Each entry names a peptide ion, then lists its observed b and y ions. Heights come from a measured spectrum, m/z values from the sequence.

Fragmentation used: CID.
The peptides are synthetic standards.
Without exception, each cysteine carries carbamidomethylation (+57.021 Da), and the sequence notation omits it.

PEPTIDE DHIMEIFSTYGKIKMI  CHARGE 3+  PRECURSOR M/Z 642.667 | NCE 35
253.093=33 b2
263.142=13 y2
313.634=5 b5++
316.712=5 y5++
345.223=3 y6++
366.177=26 b3
370.176=8 b6++
391.237=10 y3
426.754=10 y7++
443.710=8 b7++
477.278=13 y8++
487.226=10 b8++
497.218=13 b4
504.321=18 y4
520.794=28 y9++
537.750=10 b9++
594.328=31 y10++
619.282=38 b10++
626.260=64 b5
632.416=23 y5
650.870=8 y11++
689.438=33 y6
711.840=21 b12++
715.392=31 y12++
739.344=41 b6
768.382=33 b13++
780.912=100 y13++
832.429=15 b14++
837.454=85 y14++
852.501=21 y7
886.413=18 b7
897.950=23 b15++
953.549=10 y8
973.445=8 b8
1040.581=21 y9
1074.492=3 b9
1187.649=5 y10

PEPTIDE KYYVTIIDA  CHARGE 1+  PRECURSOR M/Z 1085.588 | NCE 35
455.229=2 b3
554.297=11 b4
655.345=8 b5
768.429=69 b6
794.429=2 y7
881.513=100 b7
957.493=1 y8
996.540=68 b8

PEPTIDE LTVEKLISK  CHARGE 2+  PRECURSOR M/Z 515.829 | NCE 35
147.113=4 y1
215.139=17 b2
234.145=16 y2
294.708=1 y5++
314.207=2 b3
342.718=3 b6++
347.229=10 y3
359.229=1 y6++
399.260=2 b7++
408.763=83 y7++
443.250=10 b4
459.287=100 y8++
460.313=18 y4
571.345=6 b5
588.408=23 y5
684.429=14 b6
717.451=49 y6
797.513=21 b7
816.519=69 y7
884.545=27 b8
917.567=9 y8

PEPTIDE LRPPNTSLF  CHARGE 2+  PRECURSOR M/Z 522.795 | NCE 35
166.086=11 y1
270.192=41 b2
279.170=8 y2
340.198=4 b6++
366.202=3 y3
383.714=5 b7++
440.256=100 b8++
467.250=1 y4
578.341=2 b5
679.389=4 b6
766.421=13 b7
775.398=64 y7
879.505=28 b8

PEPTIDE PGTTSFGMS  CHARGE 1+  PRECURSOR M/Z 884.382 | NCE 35
256.129=3 b3
357.177=5 b4
441.180=4 y4
444.209=6 b5
528.212=5 y5
591.277=17 b6
629.260=5 y6
648.299=5 b7
730.308=2 y7
779.339=100 b8
787.329=3 y8

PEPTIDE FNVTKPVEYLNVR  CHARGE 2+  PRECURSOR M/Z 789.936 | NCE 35
262.119=8 b2
361.187=4 b3
462.235=7 b4
501.314=1 y4
539.782=2 b9++
559.322=5 y9++
590.330=3 b5
609.846=5 y10++
659.380=6 y11++
664.378=7 y5
687.382=4 b6
716.401=4 y12++
892.489=3 y7
915.493=2 b8
989.541=100 y8
1078.557=1 b9
1117.636=9 y9
1218.684=11 y10
1404.752=1 b12

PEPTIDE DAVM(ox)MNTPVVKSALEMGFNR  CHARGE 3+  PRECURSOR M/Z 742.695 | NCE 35
286.140=7 b3
289.162=3 y2
312.650=2 y5++
377.171=1 y6++
433.175=10 b4
433.713=6 y7++
436.230=8 y3
469.232=2 y8++
493.252=34 y4
564.216=10 b5
576.795=36 y10++
601.799=7 b11++
624.292=27 y5
626.329=15 y11++
645.315=8 b12++
675.864=16 y12++
678.259=11 b6
680.834=53 b13++
724.390=49 y13++
753.335=34 y6
774.914=18 y14++
779.306=14 b7
801.897=29 b15++
831.935=33 y15++
866.419=47 y7
867.417=43 b16++
876.359=5 b8
895.928=7 b17++
897.456=73 y16++
937.456=7 y8
969.462=8 b18++
970.973=100 y17++
975.427=8 b9
1020.507=9 y18++
1024.488=9 y9
1026.484=10 b19++
1056.026=3 y19++
1074.496=13 b10
1152.583=2 y10
1360.660=1 b13

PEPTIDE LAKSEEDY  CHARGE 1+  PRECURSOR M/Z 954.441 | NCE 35
313.223=3 b3
400.255=6 b4
426.151=2 y3
529.298=14 b5
642.225=3 y5
658.341=48 b6
770.320=58 y6
773.368=100 b7
841.357=9 y7

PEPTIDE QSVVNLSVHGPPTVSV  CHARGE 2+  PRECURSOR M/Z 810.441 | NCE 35
304.187=9 y3
315.166=4 b3
397.214=11 y8++
414.235=9 b4
482.764=9 b9++
502.287=9 y5
511.275=15 b10++
528.278=11 b5
546.806=2 y11++
599.340=38 y6
608.328=11 b12++
641.362=38 b6
653.362=11 y13++
656.361=28 y7
658.852=40 b13++
702.896=11 y14++
708.386=100 b14++
728.394=36 b7
746.412=9 y15++
751.902=81 b15++
793.420=96 y8
827.462=11 b8
892.489=13 y9
964.521=19 b9
979.521=83 y10
1021.543=21 b10
1092.605=23 y11
1118.595=9 b11
1206.648=40 y12
1305.716=26 y13
1316.696=4 b13
1404.785=9 y14

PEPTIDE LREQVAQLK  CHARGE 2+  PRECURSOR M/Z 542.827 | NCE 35
260.197=27 y2
270.192=5 b2
313.685=2 b5++
349.203=7 b6++
388.255=8 y3
399.235=16 b3
413.233=26 b7++
459.293=20 y4
469.775=19 b8++
486.285=7 y8++
527.294=14 b4
558.361=4 y5
626.362=27 b5
686.420=4 y6
697.399=36 b6
815.462=12 y7
825.458=100 b7
938.542=71 b8

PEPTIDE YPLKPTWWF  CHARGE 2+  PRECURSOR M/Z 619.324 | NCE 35
251.655=1 b4++
261.123=3 b2
352.166=5 y2
374.207=6 b3
432.724=2 y6++
489.266=7 y7++
502.302=13 b4
536.784=100 b8++
537.792=42 y8++
538.245=6 y3
599.355=8 b5
639.293=2 y4
700.403=4 b6
736.345=4 y5
864.440=9 y6
886.482=10 b7
977.524=4 y7
1072.562=13 b8
1074.577=2 y8